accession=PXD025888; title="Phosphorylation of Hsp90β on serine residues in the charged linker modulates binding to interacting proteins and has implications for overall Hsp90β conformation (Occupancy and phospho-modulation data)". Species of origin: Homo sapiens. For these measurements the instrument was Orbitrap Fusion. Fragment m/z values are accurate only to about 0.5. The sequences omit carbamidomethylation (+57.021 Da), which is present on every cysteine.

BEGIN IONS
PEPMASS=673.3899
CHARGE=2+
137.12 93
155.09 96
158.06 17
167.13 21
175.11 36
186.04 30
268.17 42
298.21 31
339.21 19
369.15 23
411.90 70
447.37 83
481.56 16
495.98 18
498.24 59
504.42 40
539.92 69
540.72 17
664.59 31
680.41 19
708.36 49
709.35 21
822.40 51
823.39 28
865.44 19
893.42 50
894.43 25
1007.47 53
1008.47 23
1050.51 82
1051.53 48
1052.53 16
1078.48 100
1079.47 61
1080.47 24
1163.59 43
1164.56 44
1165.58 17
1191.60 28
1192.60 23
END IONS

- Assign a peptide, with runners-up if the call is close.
    R(+10)PYAPINANAIK(+8) (99%)

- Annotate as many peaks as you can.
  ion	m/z
y1	155.09
y2	268.17
y3	339.21
b4	498.24
b6	708.36
b7	822.40
b7^2	411.90
b8	893.42
b8^2	447.37
b9	1007.47
b9^2	504.42
b10	1078.48
b10^2	539.92
b11	1191.60
y1-H2O	137.12
a6	680.41
a8	865.44
parent-H2O^2	664.59
b6 M+1	709.35
b7 M+1	823.39
b8 M+1	894.43
b9 M+1	1008.47
b10 M+1	1079.47
b11 M+1	1192.60

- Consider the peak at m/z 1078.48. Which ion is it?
  The ion b10 accounts for m/z 1078.48: the first 10 residues (RPYAPINANA), charge 1+.